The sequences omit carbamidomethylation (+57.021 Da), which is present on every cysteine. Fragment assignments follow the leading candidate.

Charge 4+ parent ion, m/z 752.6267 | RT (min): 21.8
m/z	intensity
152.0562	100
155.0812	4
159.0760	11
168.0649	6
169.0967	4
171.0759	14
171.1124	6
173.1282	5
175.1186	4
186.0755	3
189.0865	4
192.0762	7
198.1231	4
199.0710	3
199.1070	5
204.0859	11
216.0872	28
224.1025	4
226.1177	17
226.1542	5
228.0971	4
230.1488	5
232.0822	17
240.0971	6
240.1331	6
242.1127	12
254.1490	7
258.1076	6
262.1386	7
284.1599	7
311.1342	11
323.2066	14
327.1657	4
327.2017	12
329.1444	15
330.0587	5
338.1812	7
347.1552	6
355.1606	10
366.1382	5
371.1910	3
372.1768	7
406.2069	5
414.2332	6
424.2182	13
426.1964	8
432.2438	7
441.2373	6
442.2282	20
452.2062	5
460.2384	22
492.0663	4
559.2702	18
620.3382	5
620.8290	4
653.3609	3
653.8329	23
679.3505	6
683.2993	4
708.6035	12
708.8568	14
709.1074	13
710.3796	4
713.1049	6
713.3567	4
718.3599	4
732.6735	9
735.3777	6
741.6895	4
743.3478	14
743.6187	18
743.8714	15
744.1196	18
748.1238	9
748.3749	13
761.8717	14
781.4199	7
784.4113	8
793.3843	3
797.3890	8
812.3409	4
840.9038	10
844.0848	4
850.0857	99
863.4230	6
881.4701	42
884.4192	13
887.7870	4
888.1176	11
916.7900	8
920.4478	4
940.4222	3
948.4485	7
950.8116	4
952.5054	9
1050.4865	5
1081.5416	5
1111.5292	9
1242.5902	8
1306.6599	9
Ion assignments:
b2: 159.0760
b3-H2O: 242.1127
y2: 262.1386
PPK internal: 323.2066
PTQ internal: 327.1657
PTK internal: 327.2017
b4-H2O: 329.1444
b4: 347.1552
EPQ internal: 355.1606
PQEA internal: 426.1964
a5: 432.2438
y8(2+): 441.2373
b5-H2O: 442.2282
b5: 460.2384
y5: 559.2702
PPKPAE internal: 620.3382
b13(2+): 620.8290
PTKPTQ internal: 653.3609
y12(2+): 653.8329
y28(4+): 713.1049
y28(4+) isotope: 713.3567
y13(2+): 718.3599
precursor-H2O(4+): 748.1238
precursor-H2O(4+) isotope: 748.3749
y14(2+): 761.8717
y7: 784.4113
y15(2+): 797.3890
y16(2+): 840.9038
y25(3+): 850.0857
y8: 881.4701
y17(2+): 884.4192
y26(3+): 887.7870
y26(3+) isotope: 888.1176
y27(3+): 916.7900
y19(2+): 948.4485
y9: 952.5054
y10: 1081.5416
y22(2+): 1111.5292
y12: 1306.6599
Top hit: ASTSLPTKPTQGASSASEPQEAPPKPAEDK, confident, 99%
Modifications: none; Theoretical neutral mass: 3006.4782 Da; Precursor mass error: -0.2 ppm; Share of listed intensity explained: 48%; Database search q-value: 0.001; Order not shown by the fragments: A1-S2, P6-K8, P9-Q11, G12-A13, P19-Q20, P24-K25, P26-E28, D29-K30

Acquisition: Digestion of the proteins employed trypsin. Ions fragmented via HCD.